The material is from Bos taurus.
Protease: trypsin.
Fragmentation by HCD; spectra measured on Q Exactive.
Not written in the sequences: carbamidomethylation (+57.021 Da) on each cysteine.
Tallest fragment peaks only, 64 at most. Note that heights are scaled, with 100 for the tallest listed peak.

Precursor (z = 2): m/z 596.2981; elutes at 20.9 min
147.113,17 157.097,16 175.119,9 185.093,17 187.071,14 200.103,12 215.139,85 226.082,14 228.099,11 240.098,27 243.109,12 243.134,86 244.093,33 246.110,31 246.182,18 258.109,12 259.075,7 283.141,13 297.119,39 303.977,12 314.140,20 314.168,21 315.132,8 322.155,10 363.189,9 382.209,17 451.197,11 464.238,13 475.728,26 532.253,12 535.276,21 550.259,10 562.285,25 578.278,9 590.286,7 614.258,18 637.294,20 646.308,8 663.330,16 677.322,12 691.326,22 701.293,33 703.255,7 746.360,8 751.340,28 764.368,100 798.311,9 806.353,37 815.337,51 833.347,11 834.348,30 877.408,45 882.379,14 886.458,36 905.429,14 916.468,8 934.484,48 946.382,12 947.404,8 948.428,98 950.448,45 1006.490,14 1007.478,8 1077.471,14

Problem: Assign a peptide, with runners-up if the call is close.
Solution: EQGLTQATSEK - confident, 99%

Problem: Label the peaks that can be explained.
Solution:
y1: 147.113
y3: 363.189
y4: 464.238
y5: 535.276
y6: 663.330
y7: 764.368
y9: 934.484
b2: 258.109
b3: 315.132
y6-NH3: 646.308
y7-H2O: 746.360
y9-H2O: 916.468
b2-H2O: 240.098
b3-H2O: 297.119
Another precursor seems to contribute: SGTMNSYEM(ox)R (2+), giving y1 175.119, b3 246.110, y2 322.155, y3 451.197, y4 614.258, y5 701.293, y6 815.337, y7 946.382